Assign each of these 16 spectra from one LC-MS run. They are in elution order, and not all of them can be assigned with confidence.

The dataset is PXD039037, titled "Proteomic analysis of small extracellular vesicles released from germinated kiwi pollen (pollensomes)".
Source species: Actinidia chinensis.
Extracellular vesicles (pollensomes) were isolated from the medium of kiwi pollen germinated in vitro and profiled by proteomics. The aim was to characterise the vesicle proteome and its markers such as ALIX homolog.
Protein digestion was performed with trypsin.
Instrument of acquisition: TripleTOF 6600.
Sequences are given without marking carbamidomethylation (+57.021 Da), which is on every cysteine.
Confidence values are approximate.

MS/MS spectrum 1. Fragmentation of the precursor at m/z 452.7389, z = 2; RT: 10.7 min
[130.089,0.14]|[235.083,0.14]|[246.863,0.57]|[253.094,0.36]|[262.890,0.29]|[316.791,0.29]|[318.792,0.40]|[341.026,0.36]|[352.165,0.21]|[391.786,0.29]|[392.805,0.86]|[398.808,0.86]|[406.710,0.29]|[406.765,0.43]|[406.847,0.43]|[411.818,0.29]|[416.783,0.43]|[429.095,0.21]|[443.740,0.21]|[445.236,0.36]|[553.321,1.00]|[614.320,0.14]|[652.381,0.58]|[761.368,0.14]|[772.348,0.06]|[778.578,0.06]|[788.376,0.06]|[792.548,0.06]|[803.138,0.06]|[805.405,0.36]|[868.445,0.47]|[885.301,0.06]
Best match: DHVHQLR
Reliability: 0.80
Ions assigned: 235.083 = b2-H2O, 253.094 = b2, 352.165 = b3, 443.740 = prec-H2O++, 553.321 = y4, 652.381 = y5

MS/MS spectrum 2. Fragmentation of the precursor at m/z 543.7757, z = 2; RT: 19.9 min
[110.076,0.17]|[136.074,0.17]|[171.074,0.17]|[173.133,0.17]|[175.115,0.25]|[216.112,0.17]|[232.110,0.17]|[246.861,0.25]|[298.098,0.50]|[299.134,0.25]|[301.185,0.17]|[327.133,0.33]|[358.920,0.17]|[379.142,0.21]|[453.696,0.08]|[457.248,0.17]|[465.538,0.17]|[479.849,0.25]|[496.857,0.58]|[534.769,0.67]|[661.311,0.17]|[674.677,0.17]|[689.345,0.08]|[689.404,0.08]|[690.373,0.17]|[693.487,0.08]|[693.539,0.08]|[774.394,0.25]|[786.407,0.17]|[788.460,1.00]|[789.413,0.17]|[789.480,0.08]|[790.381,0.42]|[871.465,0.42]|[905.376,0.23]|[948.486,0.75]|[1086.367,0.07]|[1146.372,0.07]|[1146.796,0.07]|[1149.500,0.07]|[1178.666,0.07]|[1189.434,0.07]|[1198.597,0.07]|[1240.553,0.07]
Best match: NTPLADAEGAK
Reliability: 0.90
Molecular formula: C45H75N13O18 | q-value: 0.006
Ions assigned: 457.248 = y5-H2O, 534.769 = prec-H2O++, 661.311 = y7, 774.394 = y8, 871.465 = y9

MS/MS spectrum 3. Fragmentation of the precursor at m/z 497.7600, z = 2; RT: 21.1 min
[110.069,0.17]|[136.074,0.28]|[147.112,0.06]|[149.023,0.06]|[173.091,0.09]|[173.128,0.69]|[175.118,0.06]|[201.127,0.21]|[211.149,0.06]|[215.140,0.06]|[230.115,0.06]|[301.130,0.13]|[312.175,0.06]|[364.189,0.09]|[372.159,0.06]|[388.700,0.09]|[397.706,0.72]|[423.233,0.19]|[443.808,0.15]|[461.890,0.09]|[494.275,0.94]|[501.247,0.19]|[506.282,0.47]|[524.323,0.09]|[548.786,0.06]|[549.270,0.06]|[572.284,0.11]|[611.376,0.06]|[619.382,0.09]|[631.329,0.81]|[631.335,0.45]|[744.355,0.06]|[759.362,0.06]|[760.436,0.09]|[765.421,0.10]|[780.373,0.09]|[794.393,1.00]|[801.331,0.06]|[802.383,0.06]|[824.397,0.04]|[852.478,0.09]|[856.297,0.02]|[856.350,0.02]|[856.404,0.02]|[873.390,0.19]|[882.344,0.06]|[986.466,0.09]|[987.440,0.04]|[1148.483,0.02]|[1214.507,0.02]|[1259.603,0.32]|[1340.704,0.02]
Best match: SIYHATFR
Reliability: 0.99
Molecular formula: C46H67N13O12 | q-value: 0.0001
Ions assigned: 110.069 = immonium H, 136.074 = immonium Y, 173.091 = internal AT, 173.128 = a2, 175.118 = y1, 201.127 = b2, 301.130 = internal YH, 364.189 = b3, 388.700 = y6-H2O++, 397.706 = y6++, 423.233 = y3, 494.275 = y4, 501.247 = b4, 572.284 = b5, 631.329 = y5, 794.393 = y6, 802.383 = b7-H2O

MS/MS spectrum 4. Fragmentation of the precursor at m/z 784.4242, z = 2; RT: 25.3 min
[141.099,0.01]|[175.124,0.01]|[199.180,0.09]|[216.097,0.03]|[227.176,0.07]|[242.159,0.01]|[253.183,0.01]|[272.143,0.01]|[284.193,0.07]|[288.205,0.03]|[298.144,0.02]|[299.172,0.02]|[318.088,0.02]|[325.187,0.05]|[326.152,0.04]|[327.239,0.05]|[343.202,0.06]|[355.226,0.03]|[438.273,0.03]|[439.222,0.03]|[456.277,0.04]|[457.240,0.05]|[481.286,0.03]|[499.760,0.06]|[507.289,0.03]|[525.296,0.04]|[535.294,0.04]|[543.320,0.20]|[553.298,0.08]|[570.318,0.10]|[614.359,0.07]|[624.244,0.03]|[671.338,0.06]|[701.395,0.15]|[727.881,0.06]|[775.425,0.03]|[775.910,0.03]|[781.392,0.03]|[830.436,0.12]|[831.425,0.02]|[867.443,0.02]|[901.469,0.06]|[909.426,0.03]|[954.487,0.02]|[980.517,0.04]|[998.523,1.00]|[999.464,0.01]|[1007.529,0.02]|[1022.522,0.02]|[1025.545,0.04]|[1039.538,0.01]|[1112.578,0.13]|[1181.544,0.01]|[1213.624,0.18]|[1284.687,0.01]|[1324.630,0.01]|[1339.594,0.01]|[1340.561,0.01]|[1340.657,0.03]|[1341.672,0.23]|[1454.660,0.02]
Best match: IIGATNPAESAPGTIR
Reliability: 0.99
Molecular formula: C67H114N20O23 | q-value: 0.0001
Ions assigned: 199.180 = a2, 216.097 = internal TN, 227.176 = b2, 284.193 = b3, 288.205 = y2, 438.273 = b5-H2O, 456.277 = b5, 499.760 = y10++, 543.320 = y5, 553.298 = b6-NH3, 570.318 = b6, 614.359 = y6, 671.338 = y14++, 701.395 = y7, 727.881 = y15++, 775.425 = prec-H2O++, 775.910 = prec-NH3++, 830.436 = y8, 867.443 = b9, 901.469 = y9, 954.487 = b10, 980.517 = y10-H2O, 998.523 = y10, 1007.529 = b11-H2O, 1025.545 = b11, 1112.578 = y11, 1213.624 = y12, 1324.630 = y14-NH3, 1341.672 = y14

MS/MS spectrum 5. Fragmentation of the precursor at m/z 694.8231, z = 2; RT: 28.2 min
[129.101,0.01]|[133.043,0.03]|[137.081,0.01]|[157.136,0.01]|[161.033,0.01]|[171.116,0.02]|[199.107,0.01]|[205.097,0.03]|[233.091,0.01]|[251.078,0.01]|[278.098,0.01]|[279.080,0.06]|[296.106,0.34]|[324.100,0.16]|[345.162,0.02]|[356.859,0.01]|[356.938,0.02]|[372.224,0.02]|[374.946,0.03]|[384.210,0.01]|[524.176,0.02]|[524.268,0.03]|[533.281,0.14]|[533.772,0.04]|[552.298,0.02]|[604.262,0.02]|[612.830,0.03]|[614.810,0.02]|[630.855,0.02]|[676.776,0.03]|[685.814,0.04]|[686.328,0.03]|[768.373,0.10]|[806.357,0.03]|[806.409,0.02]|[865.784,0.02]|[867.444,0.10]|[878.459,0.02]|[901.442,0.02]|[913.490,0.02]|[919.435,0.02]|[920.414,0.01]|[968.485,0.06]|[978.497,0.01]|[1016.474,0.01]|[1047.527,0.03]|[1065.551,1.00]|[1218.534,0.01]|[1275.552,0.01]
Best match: CYPTVSEEYLK
Reliability: 0.99
Molecular formula: C62H93N13O21S | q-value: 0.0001
Ions assigned: 129.101 = y1-H2O, 133.043 = a1, 199.107 = internal PT, 296.106 = a2, 324.100 = b2, 524.268 = y9-H2O++, 533.281 = y9++, 552.298 = y4, 614.810 = y10++, 685.814 = prec-H2O++, 768.373 = y6, 867.444 = y7, 968.485 = y8, 1047.527 = y9-H2O, 1065.551 = y9

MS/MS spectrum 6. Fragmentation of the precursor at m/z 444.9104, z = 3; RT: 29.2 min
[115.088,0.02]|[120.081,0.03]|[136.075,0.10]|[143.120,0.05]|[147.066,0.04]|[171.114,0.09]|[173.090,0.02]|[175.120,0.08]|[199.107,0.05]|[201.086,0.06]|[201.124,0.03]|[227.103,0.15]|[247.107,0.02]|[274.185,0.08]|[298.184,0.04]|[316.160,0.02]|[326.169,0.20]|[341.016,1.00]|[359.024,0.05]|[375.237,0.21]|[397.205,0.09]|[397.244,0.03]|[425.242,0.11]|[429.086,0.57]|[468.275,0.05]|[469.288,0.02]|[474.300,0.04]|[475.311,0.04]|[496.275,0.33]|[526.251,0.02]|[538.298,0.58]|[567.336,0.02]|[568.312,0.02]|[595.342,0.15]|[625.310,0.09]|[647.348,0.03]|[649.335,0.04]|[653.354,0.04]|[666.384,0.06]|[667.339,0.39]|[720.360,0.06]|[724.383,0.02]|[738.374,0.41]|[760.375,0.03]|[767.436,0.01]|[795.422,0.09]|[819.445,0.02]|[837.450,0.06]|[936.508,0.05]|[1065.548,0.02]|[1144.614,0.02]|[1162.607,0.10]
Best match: VAPEVVAEYTVR
Reliability: 0.99
Molecular formula: C60H97N15O19 | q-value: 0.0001
Ions assigned: 136.075 = immonium Y, 143.120 = a2, 171.114 = b2, 173.090 = internal AE-CO, 175.120 = y1, 199.107 = internal PE-CO, 201.086 = internal AE, 201.124 = internal TV, 227.103 = internal PE, 274.185 = y2, 326.169 = internal PEV, 375.237 = y3, 397.205 = b4, 496.275 = b5, 538.298 = y4, 595.342 = b6, 649.335 = y5-H2O, 666.384 = b7, 667.339 = y5, 720.360 = y6-H2O, 738.374 = y6, 795.422 = b8, 819.445 = y7-H2O, 837.450 = y7, 936.508 = y8, 1065.548 = y9, 1144.614 = y10-H2O, 1162.607 = y10

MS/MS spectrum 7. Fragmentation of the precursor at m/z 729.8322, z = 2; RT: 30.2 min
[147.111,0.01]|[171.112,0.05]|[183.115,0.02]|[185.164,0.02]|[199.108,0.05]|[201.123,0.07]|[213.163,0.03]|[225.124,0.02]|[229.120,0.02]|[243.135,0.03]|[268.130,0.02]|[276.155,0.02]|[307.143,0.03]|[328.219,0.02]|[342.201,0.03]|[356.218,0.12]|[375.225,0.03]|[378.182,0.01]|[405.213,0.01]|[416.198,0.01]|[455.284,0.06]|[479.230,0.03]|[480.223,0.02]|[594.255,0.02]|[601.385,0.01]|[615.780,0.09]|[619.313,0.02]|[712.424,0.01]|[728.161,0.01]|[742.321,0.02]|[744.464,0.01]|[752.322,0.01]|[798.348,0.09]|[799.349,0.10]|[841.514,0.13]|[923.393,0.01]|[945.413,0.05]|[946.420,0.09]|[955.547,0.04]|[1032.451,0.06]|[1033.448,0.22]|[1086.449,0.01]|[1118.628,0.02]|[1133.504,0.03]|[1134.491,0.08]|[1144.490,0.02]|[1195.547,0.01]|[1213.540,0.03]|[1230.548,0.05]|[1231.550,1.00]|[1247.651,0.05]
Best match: EVPTSFGFDTACK
Reliability: 0.99
Molecular formula: C64H95N15O22S | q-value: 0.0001
Ions assigned: 147.111 = y1, 201.123 = a2, 229.120 = b2, 307.143 = y2, 378.182 = y3, 479.230 = y4, 594.255 = y5, 615.780 = y11++, 798.348 = y7, 945.413 = y8, 1032.451 = y9, 1133.504 = y10, 1134.491 = b11-H2O, 1213.540 = y11-NH3, 1230.548 = y11

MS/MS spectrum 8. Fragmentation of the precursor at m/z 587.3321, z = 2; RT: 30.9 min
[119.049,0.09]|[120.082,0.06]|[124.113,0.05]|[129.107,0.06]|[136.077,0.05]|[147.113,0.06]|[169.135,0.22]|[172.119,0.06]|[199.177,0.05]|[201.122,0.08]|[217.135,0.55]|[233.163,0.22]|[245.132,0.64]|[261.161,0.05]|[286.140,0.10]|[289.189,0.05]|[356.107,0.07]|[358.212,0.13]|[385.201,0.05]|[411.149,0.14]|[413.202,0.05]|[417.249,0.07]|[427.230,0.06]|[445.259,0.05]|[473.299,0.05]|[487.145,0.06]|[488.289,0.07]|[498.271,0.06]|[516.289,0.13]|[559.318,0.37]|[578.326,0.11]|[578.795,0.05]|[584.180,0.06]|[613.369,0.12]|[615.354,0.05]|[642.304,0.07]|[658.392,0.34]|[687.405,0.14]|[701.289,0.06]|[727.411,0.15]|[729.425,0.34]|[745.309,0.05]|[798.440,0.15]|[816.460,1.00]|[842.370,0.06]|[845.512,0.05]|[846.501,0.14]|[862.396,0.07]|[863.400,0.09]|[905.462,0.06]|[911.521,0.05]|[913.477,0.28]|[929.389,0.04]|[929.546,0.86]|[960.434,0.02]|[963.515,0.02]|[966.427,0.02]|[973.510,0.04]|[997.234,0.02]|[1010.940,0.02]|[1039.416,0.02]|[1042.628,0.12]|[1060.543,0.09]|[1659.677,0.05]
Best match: MLLSAVAAQAAK
Reliability: 0.90
Molecular formula: C51H92N14O15S | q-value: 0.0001
Ions assigned: 147.113 = y1, 201.122 = y2-NH3, 217.135 = a2, 245.132 = b2, 289.189 = y3, 358.212 = b3, 417.249 = y4, 427.230 = b4-H2O, 488.289 = y5, 498.271 = b5-H2O, 516.289 = b5, 559.318 = y6, 578.326 = prec-H2O++, 615.354 = b6, 658.392 = y7, 729.425 = y8, 798.440 = y9-H2O, 816.460 = y9, 911.521 = y10-H2O, 929.546 = y10, 1042.628 = y11

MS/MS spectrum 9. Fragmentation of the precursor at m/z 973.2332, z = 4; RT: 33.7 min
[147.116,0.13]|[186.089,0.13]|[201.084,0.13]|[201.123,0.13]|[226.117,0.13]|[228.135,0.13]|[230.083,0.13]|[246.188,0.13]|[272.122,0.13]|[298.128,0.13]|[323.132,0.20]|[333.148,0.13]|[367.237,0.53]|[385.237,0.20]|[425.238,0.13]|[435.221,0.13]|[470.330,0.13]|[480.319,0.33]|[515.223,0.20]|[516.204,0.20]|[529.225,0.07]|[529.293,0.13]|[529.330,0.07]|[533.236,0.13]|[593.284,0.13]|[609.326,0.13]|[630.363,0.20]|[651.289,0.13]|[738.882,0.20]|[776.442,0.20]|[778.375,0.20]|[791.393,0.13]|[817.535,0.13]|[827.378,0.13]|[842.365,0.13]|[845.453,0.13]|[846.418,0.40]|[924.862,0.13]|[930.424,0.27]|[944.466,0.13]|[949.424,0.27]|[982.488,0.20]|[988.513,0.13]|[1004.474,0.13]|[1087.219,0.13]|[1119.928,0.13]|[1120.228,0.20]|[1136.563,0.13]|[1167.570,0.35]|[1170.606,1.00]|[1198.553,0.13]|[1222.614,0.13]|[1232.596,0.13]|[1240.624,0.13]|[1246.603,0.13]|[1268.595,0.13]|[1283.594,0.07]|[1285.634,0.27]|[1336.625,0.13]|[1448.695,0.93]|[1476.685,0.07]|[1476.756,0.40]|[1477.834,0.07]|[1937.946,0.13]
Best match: EAANFTSQVIIMNHPGQIGNGYAPVLDCHTSHIAVK
Reliability: 0.60
Ions assigned: 201.084 = b2, 272.122 = b3, 515.223 = b5-H2O, 516.204 = b5-NH3, 533.236 = b5, 738.882 = y13++, 930.424 = b9-H2O, 1167.570 = y10, 1198.553 = b23-H2O++, 1476.756 = y13

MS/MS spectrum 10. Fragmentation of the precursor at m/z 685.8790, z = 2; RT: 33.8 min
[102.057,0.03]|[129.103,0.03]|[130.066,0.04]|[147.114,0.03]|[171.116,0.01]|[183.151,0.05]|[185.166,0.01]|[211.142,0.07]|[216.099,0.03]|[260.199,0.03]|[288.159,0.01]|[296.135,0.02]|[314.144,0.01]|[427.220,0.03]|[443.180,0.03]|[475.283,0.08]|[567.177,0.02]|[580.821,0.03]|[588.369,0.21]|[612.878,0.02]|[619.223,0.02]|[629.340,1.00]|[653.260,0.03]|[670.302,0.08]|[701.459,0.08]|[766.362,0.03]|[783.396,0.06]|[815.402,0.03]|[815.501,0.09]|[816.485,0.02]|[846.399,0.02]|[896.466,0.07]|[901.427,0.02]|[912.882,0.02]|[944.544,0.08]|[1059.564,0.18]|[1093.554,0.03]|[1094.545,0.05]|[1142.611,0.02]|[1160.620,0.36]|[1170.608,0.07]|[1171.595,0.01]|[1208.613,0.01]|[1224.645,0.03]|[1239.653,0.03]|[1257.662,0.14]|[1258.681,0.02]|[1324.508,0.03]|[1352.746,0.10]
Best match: LPTDENLLSQIK
Reliability: 0.99
Molecular formula: C60H103N15O21 | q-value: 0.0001
Ions assigned: 129.103 = y1-H2O, 147.114 = y1, 183.151 = a2, 211.142 = b2, 216.099 = internal SQ, 260.199 = y2, 427.220 = b4, 443.180 = internal PTDE, 475.283 = y4, 580.821 = y10++, 588.369 = y5, 629.340 = y11++, 670.302 = b6, 701.459 = y6, 766.362 = b7-NH3, 783.396 = b7, 815.501 = y7, 896.466 = b8, 944.544 = y8, 1059.564 = y9, 1093.554 = b10-H2O, 1094.545 = b10-NH3, 1142.611 = y10-H2O, 1160.620 = y10, 1224.645 = b11, 1239.653 = y11-H2O, 1257.662 = y11

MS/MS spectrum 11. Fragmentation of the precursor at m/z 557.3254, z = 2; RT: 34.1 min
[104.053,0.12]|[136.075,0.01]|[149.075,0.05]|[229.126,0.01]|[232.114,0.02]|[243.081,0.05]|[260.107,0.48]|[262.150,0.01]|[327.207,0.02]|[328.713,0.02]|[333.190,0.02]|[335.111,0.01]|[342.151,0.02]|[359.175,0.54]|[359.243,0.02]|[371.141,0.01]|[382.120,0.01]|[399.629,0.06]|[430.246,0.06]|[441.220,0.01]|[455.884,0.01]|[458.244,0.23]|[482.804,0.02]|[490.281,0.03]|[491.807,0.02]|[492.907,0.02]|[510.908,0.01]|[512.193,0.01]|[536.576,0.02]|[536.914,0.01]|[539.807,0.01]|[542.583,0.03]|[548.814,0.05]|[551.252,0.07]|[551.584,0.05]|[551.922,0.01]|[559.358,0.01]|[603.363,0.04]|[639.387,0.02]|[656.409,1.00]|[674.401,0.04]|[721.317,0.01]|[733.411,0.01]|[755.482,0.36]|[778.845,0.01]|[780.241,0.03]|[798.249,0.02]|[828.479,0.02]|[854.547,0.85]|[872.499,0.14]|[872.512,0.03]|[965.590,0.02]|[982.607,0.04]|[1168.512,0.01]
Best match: MQVVPLLASR
Reliability: 0.99
Molecular formula: C49H88N14O13S | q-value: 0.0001
Ions assigned: 104.053 = immonium M, 232.114 = a2, 243.081 = b2-NH3, 260.107 = b2, 262.150 = y2, 328.713 = y6++, 333.190 = y3, 342.151 = b3-NH3, 359.175 = b3, 430.246 = a4, 441.220 = b4-NH3, 458.244 = b4, 482.804 = y9-H2O++, 491.807 = y9++, 548.814 = prec-NH3++, 559.358 = y5, 639.387 = y6-NH3, 656.409 = y6, 755.482 = y7, 854.547 = y8, 982.607 = y9

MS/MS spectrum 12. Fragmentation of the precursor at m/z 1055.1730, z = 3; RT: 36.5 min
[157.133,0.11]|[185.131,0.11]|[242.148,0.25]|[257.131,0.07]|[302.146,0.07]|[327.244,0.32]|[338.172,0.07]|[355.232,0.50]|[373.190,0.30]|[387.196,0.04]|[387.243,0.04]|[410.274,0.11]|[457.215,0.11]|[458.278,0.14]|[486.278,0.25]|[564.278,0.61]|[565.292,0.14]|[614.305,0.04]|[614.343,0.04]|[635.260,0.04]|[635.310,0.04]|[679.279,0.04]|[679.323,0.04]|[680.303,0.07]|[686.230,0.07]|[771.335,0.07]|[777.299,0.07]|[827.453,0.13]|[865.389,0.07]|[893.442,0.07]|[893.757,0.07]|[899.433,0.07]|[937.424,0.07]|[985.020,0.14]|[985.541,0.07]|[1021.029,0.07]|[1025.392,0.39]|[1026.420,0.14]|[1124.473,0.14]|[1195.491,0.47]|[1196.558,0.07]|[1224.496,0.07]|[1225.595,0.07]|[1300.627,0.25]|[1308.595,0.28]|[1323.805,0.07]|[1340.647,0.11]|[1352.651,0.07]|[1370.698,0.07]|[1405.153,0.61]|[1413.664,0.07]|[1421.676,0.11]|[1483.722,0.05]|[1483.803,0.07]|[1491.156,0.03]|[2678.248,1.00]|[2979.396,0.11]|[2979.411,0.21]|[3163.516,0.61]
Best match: AIGLMPMIDQGEKDDKIIAVCADDPEYR
Reliability: 0.90
Molecular formula: C135H219N35O46S3 | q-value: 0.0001
Ions assigned: 157.133 = a2, 185.131 = b2, 242.148 = b3, 355.232 = b4, 457.215 = internal PMID, 458.278 = a5, 486.278 = b5, 564.278 = y4, 777.299 = y6-NH3, 827.453 = b8, 985.020 = b18++, 1025.392 = y8, 1124.473 = y9, 1195.491 = y10, 1225.595 = y21++, 1300.627 = b24++, 1308.595 = y11, 1340.647 = b25-NH3++, 1405.153 = y24++, 1413.664 = b26++, 1421.676 = y12, 2678.248 = y23, 2979.396 = y26, 3163.516 = prec

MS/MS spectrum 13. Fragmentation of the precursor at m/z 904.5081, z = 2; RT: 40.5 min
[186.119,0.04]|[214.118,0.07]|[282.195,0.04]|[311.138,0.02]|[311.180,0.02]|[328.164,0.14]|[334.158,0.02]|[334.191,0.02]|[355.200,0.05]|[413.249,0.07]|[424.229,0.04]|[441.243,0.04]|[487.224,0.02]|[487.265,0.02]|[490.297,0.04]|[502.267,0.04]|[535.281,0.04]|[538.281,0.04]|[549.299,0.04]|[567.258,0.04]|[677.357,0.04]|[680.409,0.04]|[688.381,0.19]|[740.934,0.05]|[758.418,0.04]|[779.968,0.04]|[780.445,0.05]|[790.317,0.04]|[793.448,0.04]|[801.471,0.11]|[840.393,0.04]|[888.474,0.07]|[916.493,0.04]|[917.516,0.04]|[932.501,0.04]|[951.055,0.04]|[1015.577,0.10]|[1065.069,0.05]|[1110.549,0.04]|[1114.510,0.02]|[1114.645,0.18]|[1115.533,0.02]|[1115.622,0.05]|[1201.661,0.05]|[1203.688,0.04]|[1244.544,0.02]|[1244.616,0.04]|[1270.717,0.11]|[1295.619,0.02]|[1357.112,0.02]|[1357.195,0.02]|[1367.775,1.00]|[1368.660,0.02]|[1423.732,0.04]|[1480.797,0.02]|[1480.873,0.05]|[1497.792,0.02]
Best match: NVNLPGVVVDLPTLTEK
Reliability: 0.99
Molecular formula: C81H138N20O26 | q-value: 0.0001
Ions assigned: 214.118 = b2, 311.138 = b3-NH3, 328.164 = b3, 413.249 = a4, 441.243 = b4, 549.299 = y10-NH3++, 677.357 = b7-NH3, 688.381 = y6, 740.934 = y14++, 793.448 = b8, 801.471 = y7, 916.493 = y8, 1015.577 = y9, 1114.645 = y10, 1270.717 = y12, 1367.775 = y13, 1480.873 = y14

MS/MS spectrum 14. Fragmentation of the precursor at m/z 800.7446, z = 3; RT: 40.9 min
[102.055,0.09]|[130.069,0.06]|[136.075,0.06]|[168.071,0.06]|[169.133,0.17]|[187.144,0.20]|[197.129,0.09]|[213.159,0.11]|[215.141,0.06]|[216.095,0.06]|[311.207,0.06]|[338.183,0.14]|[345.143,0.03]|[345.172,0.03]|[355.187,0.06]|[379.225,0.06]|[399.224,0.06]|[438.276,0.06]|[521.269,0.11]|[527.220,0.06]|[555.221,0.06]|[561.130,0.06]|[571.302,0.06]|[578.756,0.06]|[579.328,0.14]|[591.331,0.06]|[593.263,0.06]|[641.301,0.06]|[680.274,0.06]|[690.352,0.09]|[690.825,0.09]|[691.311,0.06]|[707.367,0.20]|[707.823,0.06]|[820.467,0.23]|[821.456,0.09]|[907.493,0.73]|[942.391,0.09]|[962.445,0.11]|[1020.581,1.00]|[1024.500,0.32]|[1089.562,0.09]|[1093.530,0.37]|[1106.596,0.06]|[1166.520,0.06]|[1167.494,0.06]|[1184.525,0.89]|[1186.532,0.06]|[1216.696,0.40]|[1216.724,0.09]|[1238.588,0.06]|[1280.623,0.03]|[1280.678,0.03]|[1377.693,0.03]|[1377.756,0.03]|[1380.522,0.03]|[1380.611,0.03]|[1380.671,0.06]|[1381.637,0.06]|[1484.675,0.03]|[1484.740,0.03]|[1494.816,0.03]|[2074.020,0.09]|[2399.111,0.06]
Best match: TLDEISHDLCPVLSIQQLYR
Reliability: 0.90
Molecular formula: C105H170N28O34S | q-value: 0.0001
Ions assigned: 102.055 = immonium E, 136.075 = immonium Y, 187.144 = a2, 197.129 = b2-H2O, 213.159 = internal VL, 215.141 = b2, 338.183 = y2, 579.328 = y4, 641.301 = b11++, 690.352 = y5-NH3, 690.825 = b12++, 820.467 = y6, 907.493 = y7, 1020.581 = y8, 1024.500 = b9, 1093.530 = y18++, 1166.520 = b10-H2O, 1184.525 = b10, 1216.696 = y10, 1380.671 = b12

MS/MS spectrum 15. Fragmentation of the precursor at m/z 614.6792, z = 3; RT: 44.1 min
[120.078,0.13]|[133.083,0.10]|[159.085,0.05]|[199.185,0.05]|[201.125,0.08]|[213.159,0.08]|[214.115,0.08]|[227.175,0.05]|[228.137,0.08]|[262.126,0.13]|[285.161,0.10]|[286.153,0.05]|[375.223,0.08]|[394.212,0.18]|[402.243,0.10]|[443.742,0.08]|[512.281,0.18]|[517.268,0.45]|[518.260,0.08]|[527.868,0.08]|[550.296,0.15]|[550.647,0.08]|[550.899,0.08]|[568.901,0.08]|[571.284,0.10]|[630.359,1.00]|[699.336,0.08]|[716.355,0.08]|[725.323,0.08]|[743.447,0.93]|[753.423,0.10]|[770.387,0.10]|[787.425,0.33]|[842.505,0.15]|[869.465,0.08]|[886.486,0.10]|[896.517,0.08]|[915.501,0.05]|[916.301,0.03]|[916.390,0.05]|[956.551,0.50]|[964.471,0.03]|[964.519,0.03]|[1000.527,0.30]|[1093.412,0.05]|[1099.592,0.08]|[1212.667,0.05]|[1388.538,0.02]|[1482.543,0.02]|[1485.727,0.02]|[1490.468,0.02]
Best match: FNLNVQAVNVLLDNIR
Reliability: 0.90
Molecular formula: C82H136N24O24 | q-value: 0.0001
Ions assigned: 120.078 = immonium F, 213.159 = internal VL, 227.175 = internal LL, 402.243 = y3, 517.268 = y4, 571.284 = b5-NH3, 630.359 = y5, 699.336 = b6-NH3, 743.447 = y6, 770.387 = b7-NH3, 787.425 = b7, 842.505 = y7, 869.465 = b8-NH3, 886.486 = b8, 956.551 = y8, 1000.527 = b9, 1099.592 = b10, 1212.667 = b11

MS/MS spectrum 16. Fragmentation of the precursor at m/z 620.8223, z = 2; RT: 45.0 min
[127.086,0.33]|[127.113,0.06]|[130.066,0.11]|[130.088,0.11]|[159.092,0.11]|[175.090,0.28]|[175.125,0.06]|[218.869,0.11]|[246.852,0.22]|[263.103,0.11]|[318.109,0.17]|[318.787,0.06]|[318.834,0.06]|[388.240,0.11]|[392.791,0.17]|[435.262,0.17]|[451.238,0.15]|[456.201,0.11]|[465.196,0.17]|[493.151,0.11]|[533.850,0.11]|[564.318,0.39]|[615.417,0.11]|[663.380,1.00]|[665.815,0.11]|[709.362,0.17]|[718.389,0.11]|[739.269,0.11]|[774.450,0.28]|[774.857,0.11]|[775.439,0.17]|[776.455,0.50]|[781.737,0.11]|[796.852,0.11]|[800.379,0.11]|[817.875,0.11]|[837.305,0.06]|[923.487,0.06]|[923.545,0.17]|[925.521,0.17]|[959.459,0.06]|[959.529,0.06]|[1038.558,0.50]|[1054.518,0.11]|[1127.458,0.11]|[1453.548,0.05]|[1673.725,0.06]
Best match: AMDFLVELFR
Reliability: 0.99
Molecular formula: C58H89N13O15S | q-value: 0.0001
Ions assigned: 175.090 = a2, 318.109 = b3, 564.318 = y4, 663.380 = y5, 776.455 = y6, 923.545 = y7, 1038.558 = y8